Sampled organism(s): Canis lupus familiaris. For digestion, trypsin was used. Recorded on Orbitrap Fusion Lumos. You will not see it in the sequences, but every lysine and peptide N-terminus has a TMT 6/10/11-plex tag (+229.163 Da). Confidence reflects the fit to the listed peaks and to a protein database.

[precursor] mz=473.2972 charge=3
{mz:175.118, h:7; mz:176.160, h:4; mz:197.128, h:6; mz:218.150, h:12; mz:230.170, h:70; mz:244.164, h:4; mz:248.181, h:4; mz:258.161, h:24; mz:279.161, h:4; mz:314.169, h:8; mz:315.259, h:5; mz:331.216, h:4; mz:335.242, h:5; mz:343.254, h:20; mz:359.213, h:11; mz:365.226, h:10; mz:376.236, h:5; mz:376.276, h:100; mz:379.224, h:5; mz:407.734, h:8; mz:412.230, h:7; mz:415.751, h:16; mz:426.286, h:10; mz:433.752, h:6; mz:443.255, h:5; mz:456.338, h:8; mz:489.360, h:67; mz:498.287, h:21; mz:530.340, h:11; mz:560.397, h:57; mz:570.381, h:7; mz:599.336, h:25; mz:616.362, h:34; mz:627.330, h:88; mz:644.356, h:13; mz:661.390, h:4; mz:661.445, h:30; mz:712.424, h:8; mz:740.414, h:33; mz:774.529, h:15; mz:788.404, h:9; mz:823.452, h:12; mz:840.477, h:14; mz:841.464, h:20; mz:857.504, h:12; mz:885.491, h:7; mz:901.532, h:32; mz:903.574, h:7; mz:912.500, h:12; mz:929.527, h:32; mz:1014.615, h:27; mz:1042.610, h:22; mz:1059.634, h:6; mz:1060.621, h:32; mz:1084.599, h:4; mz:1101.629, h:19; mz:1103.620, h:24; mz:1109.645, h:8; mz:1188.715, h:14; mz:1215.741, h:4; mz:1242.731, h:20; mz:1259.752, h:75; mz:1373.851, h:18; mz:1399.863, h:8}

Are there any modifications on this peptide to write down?
No, none to report.

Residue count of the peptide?
It has 8 residues.

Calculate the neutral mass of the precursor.
The neutral mass is 1416.870 Da, from (m/z − 1.00728) × 3.

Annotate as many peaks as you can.
m/z 230.170: whole tag
m/z 258.161: b2^2
m/z 314.169: b3-NH3^2
m/z 331.216: a1
m/z 359.213: b1
m/z 376.276: y1
m/z 379.224: b4^2
m/z 489.360: y2
m/z 498.287: b2-NH3
m/z 530.340: y7^2
m/z 560.397: y3
m/z 616.362: a3
m/z 627.330: b3-NH3
m/z 644.356: b3
m/z 661.445: y4
m/z 740.414: b4-NH3
m/z 774.529: y5
m/z 840.477: b5-H2O
m/z 841.464: b5-NH3
m/z 901.532: a6
m/z 903.574: y6
m/z 912.500: b6-NH3
m/z 929.527: b6
m/z 1014.615: a7
m/z 1042.610: b7

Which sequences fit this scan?
* ERELTALK: confident

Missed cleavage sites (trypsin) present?
n = 1; after R2.

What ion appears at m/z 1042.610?
The signal at m/z 1042.610 is annotated b7: the first 7 residues (ERELTAL), charge 1+.

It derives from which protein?
Cingulin (CGN, A7YH32), residues 491 to 498 (shared; other genes: 4).

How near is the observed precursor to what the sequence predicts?
theoretical_mz=473.2975; error=-0.6 ppm.